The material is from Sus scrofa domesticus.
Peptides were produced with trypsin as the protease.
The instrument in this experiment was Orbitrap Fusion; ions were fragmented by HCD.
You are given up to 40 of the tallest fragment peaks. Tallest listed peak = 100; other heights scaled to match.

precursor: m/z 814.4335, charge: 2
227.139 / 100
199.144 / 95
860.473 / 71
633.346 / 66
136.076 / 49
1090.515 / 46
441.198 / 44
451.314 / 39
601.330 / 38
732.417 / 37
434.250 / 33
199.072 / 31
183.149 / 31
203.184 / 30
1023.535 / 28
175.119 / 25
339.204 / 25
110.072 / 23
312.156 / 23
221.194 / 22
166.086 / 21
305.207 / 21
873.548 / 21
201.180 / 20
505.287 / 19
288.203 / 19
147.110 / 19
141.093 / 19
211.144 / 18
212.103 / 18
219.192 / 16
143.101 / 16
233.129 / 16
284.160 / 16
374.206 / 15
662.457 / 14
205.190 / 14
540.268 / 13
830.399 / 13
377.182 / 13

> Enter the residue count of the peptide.
11 residues.

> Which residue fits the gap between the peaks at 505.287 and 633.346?
Peak-to-peak difference 128.059; matches glutamine (Q), residue mass 128.059.

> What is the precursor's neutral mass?
The calculation (m/z − 1.00728) × 2 returns 1626.852 Da.

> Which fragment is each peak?
166.086: y1 +F, 434.250: b1 +(itraq8)-E, 505.287: b2 +A, 633.346: b3 +Q, 732.417: b4 +V, 860.473: b5 +Q, 1023.535: b6 +Y, 377.182: y3-H2O, 374.206: int. YPL, 136.076: imm(Y)

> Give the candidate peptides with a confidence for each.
{"(itraq8)-EAQVQYPLQTF": "very high, 99%"}

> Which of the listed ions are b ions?
b1, b2, b3, b4, b5 and b6.

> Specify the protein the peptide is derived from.
Asparagine synthetase [glutamine-hydrolyzing] (A0A480HJT1), residues 276 to 286; it is shared, with other genes numbering 4.

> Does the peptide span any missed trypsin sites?
None were missed.